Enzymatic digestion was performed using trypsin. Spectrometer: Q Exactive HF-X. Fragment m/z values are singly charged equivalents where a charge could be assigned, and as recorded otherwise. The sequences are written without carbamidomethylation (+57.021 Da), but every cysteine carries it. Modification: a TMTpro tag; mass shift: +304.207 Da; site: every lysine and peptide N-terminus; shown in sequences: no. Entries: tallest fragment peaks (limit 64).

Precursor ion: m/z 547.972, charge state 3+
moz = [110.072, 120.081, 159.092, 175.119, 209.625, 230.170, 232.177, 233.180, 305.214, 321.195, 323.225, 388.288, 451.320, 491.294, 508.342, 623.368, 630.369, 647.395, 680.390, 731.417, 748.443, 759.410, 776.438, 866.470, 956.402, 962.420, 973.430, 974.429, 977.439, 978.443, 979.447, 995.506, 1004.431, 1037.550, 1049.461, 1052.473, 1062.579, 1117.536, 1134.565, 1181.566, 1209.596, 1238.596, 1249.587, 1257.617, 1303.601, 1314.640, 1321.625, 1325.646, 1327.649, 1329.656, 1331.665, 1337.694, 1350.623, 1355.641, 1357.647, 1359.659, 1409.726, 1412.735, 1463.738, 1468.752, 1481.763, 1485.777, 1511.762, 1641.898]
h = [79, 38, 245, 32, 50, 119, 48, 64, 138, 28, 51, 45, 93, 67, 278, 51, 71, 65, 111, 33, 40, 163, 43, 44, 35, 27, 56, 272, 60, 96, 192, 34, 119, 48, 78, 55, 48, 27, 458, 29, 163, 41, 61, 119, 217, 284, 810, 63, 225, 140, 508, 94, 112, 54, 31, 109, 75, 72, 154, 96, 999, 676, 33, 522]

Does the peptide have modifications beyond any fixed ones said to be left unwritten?
No, none to report.

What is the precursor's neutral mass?
Take the m/z, subtract 1.00728, multiply what remains by 3, and you get 1640.894 Da.

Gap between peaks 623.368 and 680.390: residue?
For a gap of 57.022, the match is glycine (G), with residue mass 57.021.

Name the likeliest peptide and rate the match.
WREWGDGK
Probability correct: 0.99
Other contenders: nothing close

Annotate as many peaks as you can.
[(451.320, "y1"), (508.342, "y2"), (623.368, "y3"), (680.390, "y4"), (866.470, "y5"), (995.506, "y6"), (491.294, "b1"), (647.395, "b2"), (776.438, "b3"), (1134.565, "b6"), (630.369, "b2-NH3"), (759.410, "b3-NH3"), (1117.536, "b6-NH3"), (748.443, "a3"), (1641.898, "precursor"), (159.092, "immonium W"), (305.214, "whole tag")]

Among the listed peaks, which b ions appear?
b1, b2, b3 and b6.

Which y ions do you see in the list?
y1, y2, y3, y4, y5 and y6.

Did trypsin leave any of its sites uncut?
Missed after R2; count 1.

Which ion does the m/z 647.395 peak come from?
That peak, m/z 647.395, is b2: the first 2 residues (WR), charge 1+.